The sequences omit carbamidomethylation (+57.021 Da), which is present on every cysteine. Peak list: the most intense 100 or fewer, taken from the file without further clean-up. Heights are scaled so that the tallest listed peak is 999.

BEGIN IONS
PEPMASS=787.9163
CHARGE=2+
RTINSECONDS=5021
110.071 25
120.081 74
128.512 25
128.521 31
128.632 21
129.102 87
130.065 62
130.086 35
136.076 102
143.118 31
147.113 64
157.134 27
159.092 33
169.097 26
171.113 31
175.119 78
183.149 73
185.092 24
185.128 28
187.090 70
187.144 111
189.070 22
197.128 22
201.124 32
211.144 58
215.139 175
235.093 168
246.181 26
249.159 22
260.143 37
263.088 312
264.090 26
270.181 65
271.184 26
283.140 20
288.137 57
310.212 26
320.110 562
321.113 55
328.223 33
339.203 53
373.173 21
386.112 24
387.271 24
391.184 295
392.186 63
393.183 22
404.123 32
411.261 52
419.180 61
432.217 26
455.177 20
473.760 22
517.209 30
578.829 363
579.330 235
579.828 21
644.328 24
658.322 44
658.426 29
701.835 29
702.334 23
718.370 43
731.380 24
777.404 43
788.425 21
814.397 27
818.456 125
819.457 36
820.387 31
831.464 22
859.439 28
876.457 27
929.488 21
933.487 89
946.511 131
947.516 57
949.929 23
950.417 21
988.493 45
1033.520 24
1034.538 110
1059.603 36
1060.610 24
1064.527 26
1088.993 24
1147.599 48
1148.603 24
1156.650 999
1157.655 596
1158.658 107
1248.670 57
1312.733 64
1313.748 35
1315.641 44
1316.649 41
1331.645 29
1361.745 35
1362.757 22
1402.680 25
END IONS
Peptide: MMGVPLQCSALLVR
Confidence: 0.99
PTMs: only the fixed ones
Molecular formula: C67H119N19O18S3
Monoisotopic mass: 1573.8143 Da
Error: +2.4 ppm
Matched intensity: 65%
Backbone bonds with an ion: 9 of 13
Taxon: Mus musculus
Observed mass: 1573.818 Da
Annotation: 175.12 y(1), 387.27 y(3), 658.43 y(6), 818.46 y(7), 946.51 y(8), 473.76 y(8)++, 1059.60 y(9), 1156.65 y(10), 578.83 y(10)++, 1312.73 y(12), 263.09 b(2), 320.11 b(3), 419.18 b(4), 929.49 y(8)-NH3, 235.09 a(2), 391.18 a(4), 157.13 int(AL-CO), 183.15 int(PL-CO), 185.13 int(AL), 189.07 int(MG), 197.13 int(VP), 211.14 int(PL), 288.14 int(MGV), 310.21 int(VPL), 339.20 int(PLQ), 264.09 b(2) 13C, 321.11 b(3) 13C, 392.19 a(4) 13C, 579.33 y(10)++ 13C, 579.83 y(10)++ 13C2, 819.46 y(7) 13C, 947.52 y(8) 13C, 1060.61 y(9) 13C, 1157.66 y(10) 13C, 1158.66 y(10) 13C2

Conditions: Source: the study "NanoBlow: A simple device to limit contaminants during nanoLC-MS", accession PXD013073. Organism(s): Mus musculus. Whole mouse brain lysed in SDC, reduced/alkylated, trypsin digested, HLB-SPE cleanup; Easy-nLC 1000 with 7 cm C18-AQ column, 12 or 120 min gradients, Q Exactive positive mode, top-15 DDA HCD. Experimental condition: material: brain tryptic digest; dose: 100 ng peptide injected. Protein digestion was performed with trypsin. Acquisition: HCD on Q Exactive.